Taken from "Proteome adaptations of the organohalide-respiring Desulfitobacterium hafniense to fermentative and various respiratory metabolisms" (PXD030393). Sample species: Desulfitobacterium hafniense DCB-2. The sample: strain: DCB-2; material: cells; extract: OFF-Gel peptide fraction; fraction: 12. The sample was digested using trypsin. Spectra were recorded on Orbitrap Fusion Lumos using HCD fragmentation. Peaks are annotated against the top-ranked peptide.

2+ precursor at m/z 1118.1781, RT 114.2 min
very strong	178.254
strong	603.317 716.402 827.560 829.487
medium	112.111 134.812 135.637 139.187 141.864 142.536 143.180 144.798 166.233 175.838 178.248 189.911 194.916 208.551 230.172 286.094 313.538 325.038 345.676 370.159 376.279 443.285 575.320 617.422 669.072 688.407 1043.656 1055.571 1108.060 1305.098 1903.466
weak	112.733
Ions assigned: y1 at 376.279, y3 at 617.422, y5 at 827.560, b2 at 443.285, b3 at 603.317, b4 at 716.402, b5 at 829.487, a3 at 575.320, a4 at 688.407, intact tag at 230.172
Potential peptides:
1. [+229.1629]-VNC[+57.0215]ILPGPINTPLLQK[+229.1629], probability 0.90
Chemical formula: C96[13C]8H177N23[15N]2O26S; Theoretical neutral mass: 2234.3226 Da; Mass error: +8.5 ppm; Matched intensity: 38%; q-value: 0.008; Observed mass: 2234.342 Da; Residues the ladder does not order: V1-N2, P6-T11, P12-L13, L14-Q15